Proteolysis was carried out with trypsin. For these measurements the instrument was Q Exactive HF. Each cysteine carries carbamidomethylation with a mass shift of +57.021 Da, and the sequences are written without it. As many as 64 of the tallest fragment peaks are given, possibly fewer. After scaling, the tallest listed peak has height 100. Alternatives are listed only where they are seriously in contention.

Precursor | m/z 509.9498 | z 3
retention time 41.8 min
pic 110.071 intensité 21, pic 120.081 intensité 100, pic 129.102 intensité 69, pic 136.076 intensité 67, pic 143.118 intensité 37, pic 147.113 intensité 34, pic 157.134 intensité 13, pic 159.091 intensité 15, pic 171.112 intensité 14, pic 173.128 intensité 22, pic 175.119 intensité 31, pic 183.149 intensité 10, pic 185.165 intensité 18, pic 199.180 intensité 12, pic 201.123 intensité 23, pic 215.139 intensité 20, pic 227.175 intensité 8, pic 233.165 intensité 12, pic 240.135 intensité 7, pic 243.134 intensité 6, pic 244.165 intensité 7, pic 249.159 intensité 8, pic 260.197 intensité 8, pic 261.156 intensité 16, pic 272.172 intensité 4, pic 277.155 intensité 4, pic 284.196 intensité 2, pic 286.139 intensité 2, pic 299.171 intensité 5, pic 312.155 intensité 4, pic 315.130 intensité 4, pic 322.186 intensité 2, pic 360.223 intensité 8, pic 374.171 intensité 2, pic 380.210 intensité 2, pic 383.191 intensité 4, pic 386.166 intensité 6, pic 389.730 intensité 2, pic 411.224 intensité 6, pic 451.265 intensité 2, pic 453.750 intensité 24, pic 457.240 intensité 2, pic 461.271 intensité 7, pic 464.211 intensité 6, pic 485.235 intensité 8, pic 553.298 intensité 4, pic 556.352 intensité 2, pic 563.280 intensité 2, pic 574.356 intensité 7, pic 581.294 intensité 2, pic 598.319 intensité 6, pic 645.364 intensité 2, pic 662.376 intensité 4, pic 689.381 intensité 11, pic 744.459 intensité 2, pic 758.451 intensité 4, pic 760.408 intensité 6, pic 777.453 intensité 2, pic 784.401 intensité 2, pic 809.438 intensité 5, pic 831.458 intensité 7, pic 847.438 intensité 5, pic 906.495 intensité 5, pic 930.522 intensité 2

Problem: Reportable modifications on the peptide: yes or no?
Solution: None to report.

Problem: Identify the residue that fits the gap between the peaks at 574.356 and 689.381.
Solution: They sit 115.025 apart, and that matches aspartate (D) (residue mass 115.027).

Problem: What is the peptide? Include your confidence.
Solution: VAENALVAADITVNK
Confidence: 99%

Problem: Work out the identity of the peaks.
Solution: 147.113 -> y1, 261.156 -> y2, 360.223 -> y3, 461.271 -> y4, 574.356 -> y5, 689.381 -> y6, 831.458 -> y8, 930.522 -> y9, 171.112 -> b2, 485.235 -> b5, 598.319 -> b6, 129.102 -> y1-H2O, 581.294 -> b6-NH3, 143.118 -> a2, 457.240 -> a5, 284.196 -> ALV internal, 299.171 -> NAL internal, 315.130 -> AEN internal, 386.166 -> AENA internal

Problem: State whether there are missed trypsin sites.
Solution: None.

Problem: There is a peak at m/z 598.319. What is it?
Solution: At m/z 598.319 the ion is b6, which denotes the first 6 residues (VAENAL), charge 1+.

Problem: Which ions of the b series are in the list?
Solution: b2, b5 and b6.